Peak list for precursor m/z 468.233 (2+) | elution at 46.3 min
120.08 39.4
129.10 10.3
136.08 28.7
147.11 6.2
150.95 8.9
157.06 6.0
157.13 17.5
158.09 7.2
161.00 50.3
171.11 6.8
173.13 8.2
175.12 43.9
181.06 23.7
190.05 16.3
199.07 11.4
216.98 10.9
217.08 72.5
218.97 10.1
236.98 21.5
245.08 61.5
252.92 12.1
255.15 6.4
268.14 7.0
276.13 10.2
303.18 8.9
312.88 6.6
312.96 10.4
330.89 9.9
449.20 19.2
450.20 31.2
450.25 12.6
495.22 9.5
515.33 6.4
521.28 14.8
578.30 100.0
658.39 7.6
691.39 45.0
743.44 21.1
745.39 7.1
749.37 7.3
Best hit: DELGAFQR (prob. 0.99)
Chemical formula: C40H62N12O14; Explained intensity: 52%; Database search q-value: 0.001; Protein match: PX domain-containing protein (PTSG_01853, F2TZ52); Residues: 351-358; Observed mass: 934.451 Da
Fragment ions: y1 +R at 175.12 | y2 +Q at 303.18 | y3 +F at 450.25 | y4 +A at 521.28 | y5 +G at 578.30 | y6 +L at 691.39 | b2 +DE at 245.08 | y1-NH3 at 158.09 | a2 at 217.08 | int(LG) at 171.11 | int(FQ) at 276.13 | imm(F) at 120.08

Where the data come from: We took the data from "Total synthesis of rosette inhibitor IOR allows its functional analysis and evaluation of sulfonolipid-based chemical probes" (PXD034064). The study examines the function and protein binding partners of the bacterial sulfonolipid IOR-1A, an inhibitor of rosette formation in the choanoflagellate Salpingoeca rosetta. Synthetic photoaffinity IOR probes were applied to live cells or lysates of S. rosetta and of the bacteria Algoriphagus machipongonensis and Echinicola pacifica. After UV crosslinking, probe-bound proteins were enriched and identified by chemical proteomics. Enzyme used for proteolysis: trypsin.